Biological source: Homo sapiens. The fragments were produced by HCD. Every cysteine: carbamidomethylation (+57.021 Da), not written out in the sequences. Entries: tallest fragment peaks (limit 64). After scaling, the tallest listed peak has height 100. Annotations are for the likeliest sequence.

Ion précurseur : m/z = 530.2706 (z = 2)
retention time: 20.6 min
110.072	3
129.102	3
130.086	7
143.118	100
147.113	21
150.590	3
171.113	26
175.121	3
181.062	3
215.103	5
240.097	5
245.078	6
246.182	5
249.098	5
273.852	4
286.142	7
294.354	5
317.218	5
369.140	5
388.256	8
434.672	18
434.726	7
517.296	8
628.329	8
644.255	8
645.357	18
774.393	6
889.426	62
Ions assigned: 147.11 [y1 +K], 246.18 [y2 +V], 317.22 [y3 +A], 388.26 [y4 +A], 517.30 [y5 +E], 645.36 [y6 +Q], 774.39 [y7 +E], 889.43 [y8 +D], 171.11 [b2 +AV], 286.14 [b3 +D], 129.10 [y1-18], 130.09 [y1-17], 628.33 [y6-17], 143.12 [a2], 215.10 [internal VD], 245.08 [internal DE]
Top hit: AVDEQEAAVK
Match confidence: confident
Modified residues: none
Chemical formula: C44H74N12O18
Calculated mass: 1058.5244 Da
Cleavages seen: 8 of 9
Species: Homo sapiens
Measured neutral mass: 1058.527 Da
Order not shown by the fragments: A1-V2